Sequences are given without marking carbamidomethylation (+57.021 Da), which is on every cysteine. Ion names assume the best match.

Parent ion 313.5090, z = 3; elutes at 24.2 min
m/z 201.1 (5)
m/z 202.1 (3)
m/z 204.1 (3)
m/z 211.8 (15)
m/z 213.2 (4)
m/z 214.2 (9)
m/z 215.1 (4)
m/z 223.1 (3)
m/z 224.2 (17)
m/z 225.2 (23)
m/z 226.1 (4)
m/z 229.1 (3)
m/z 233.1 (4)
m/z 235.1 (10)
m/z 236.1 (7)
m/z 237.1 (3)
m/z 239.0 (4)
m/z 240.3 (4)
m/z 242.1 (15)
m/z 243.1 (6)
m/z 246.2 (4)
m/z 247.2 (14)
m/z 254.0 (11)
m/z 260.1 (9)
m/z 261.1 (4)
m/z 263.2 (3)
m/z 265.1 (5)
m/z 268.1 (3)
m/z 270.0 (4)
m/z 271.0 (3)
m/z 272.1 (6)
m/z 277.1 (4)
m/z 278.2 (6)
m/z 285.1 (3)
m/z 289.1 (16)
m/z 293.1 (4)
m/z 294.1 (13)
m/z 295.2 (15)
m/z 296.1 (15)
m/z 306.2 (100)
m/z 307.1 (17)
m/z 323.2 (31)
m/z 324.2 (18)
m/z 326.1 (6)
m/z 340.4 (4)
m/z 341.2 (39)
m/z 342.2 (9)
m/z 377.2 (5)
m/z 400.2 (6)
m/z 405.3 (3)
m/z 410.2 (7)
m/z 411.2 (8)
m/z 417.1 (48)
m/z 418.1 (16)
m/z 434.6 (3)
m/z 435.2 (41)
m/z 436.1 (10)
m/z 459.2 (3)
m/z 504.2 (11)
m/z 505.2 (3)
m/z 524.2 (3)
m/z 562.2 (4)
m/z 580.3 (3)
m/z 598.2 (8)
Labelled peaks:
m/z 214.2: a2
m/z 224.2: b2-18
m/z 225.2: b2-17
m/z 242.1: b2
m/z 289.1: y2-17
m/z 306.2: y2
m/z 323.2: b3-18
m/z 341.2: b3
m/z 417.1: y3-18
m/z 418.1: y3-18 iso1
m/z 435.2: y3
m/z 436.1: y3 iso1
m/z 504.2: b4
m/z 505.2: b4 iso1
m/z 598.2: y4
Best match: KLVYEMR (0.98)
Formula: C42H71N11O11S; Theoretical neutral mass: 937.5055 Da; Error: -0.4 ppm; Bond coverage: 4 of 6; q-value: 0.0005; Taxon: Bacillus subtilis; Measured neutral mass: 937.505 Da; Residues whose order the peaks leave open: K1-L2, M6-R7

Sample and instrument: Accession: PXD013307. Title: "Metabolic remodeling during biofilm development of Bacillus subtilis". Source organism: Bacillus subtilis subsp. subtilis NCIB 3610 = ATCC 6051 = DSM 10. Recorded for this sample: strain: NCIB 3610; material: pellicle biofilm cells; time: 28 h. Enzymatic digestion was performed using trypsin. The fragments were produced by HCD. Expect fragment mass errors of up to 0.5 m/z.